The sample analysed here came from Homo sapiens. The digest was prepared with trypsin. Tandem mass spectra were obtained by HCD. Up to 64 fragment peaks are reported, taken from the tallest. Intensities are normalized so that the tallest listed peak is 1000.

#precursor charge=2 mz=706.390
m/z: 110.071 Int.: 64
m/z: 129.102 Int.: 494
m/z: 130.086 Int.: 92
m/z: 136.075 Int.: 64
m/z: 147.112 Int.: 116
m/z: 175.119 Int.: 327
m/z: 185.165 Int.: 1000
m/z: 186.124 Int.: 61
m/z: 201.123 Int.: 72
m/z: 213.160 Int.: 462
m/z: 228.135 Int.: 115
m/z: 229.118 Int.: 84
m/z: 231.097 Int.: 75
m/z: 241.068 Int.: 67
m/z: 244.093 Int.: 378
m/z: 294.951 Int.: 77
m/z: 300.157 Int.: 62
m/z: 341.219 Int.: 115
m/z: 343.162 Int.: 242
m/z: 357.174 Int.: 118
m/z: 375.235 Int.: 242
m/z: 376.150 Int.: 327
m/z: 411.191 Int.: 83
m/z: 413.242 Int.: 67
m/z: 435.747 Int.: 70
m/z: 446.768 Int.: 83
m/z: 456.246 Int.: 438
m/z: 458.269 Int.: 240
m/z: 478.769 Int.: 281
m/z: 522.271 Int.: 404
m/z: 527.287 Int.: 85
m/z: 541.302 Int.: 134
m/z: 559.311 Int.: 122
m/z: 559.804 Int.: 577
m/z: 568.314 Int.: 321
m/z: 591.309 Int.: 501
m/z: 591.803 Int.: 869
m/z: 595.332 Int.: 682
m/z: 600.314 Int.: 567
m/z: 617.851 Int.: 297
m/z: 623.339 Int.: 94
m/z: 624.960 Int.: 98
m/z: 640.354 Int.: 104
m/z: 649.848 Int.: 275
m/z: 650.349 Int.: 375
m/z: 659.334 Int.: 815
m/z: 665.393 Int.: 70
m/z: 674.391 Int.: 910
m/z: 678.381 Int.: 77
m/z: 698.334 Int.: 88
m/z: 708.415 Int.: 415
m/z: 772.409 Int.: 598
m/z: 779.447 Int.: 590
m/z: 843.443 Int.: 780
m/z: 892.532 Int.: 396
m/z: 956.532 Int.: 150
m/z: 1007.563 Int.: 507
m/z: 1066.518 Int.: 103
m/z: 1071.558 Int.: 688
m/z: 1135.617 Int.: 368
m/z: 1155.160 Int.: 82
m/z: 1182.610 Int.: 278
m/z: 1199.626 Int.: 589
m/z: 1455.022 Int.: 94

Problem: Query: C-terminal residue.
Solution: Residue: arginine (R).

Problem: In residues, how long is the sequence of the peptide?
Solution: 12 residues long.

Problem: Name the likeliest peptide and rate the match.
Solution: IVQDLALHM(ox)SLR
Estimated confidence: 99%

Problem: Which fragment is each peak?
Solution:
a2: 185.17
precursor-CH4SO(2+): 674.39
y10-NH3(2+): 591.80
y5: 659.33
y7: 843.44
y9: 1071.56
y5-CH4SO: 595.33
y6: 772.41
y7-CH4SO: 779.45
y10: 1199.63
y10(2+): 600.31
y9-CH4SO: 1007.56
y10-H2O(2+): 591.31
b2: 213.16
b4: 456.25
y6-CH4SO: 708.42
y4: 522.27
y8-CH4SO: 892.53
QD internal: 244.09
y11(2+) M+1: 650.35
y10-CH4SO: 1135.62
y1: 175.12
y10-CH4SO(2+): 568.31
y11-CH4SO(2+): 617.85
y8(2+): 478.77
y11(2+): 649.85
y3: 375.24
VQD internal: 343.16
y4-CH4SO: 458.27
y8: 956.53
QDL internal: 357.17
b3: 341.22
VQ internal: 228.14
b6-NH3: 623.34
DL internal: 229.12
SL internal: 201.12
DLAL internal: 413.24
H immonium: 110.07
DLA internal: 300.16

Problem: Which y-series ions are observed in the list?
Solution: y1, y3, y4, y5, y6, y7, y8, y9, y10 and y11.

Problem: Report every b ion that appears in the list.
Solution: b2, b3 and b4.

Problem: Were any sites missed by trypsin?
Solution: No missed sites.